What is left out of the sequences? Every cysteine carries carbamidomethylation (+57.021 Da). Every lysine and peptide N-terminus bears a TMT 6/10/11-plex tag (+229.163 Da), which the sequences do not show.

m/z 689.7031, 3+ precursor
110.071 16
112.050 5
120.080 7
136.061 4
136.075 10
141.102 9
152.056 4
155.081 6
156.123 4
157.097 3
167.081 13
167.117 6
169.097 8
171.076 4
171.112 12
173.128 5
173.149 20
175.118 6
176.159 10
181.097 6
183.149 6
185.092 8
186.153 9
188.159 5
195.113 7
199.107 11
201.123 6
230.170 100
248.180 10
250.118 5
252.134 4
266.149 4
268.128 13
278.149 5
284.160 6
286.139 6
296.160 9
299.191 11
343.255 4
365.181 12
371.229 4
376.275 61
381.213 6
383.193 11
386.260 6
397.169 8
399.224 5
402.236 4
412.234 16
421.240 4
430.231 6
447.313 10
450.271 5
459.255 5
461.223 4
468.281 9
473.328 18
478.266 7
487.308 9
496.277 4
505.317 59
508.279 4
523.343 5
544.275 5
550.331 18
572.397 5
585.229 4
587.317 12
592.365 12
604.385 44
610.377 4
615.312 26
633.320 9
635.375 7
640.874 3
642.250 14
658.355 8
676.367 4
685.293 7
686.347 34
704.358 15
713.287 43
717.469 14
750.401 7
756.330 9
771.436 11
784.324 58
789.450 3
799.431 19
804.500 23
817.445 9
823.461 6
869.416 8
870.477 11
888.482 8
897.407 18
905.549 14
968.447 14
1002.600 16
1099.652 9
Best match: S[Phospho]MGGAAIAPPTSLVEK
ID confidence: very high
Modified residues: phosphorylation on S1 | Calculated mass: 2066.0889 Da | Backbone bonds with an ion: 14 of 15 | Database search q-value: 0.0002 | Precursor neutral mass: 2066.087 Da | Residues whose order the peaks leave open: M2-G3
Assignments: y1 (376.28); y2 (505.32); y3 (604.39); y4 (717.47); y5 (804.50); y6 (905.55); y7 (1002.60); y8 (1099.65); y8++ (550.33); b1 (397.17); b3 (585.23); b4 (642.25); b5 (713.29); b6 (784.32); b7 (897.41); b8 (968.45); y2-H2O (487.31); b2-H3PO4 (430.23); b4-H3PO4 (544.28); b5-H3PO4 (615.31); b6-H3PO4 (686.35); b7-H3PO4 (799.43); b8-H3PO4 (870.48); a5 (685.29); a6 (756.33); a7 (869.42); int. AP-CO (141.10); int. PP-CO (167.12); int. AP (169.10); int. PT-CO (171.11); int. SL-CO (173.13); int. PT-H2O (181.10); int. PP (195.11); int. PT (199.11); int. SL (201.12); int. APP (266.15); int. PTS-H2O (268.13); int. PPT-H2O (278.15); int. PTS (286.14); int. PPT (296.16); int. PPTS (383.19); int. PTSL (399.22); int. PPTSL (496.28); whole tag (230.17)

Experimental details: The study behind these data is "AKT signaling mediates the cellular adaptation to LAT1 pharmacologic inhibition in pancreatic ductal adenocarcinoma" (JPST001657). Sample from Homo sapiens. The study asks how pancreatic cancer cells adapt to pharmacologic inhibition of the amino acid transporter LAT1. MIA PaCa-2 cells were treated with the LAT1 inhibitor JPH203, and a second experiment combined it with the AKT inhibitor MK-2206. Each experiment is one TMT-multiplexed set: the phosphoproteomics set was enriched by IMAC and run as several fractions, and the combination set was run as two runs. Protease used: trypsin. The mass spectrometer was Q Exactive.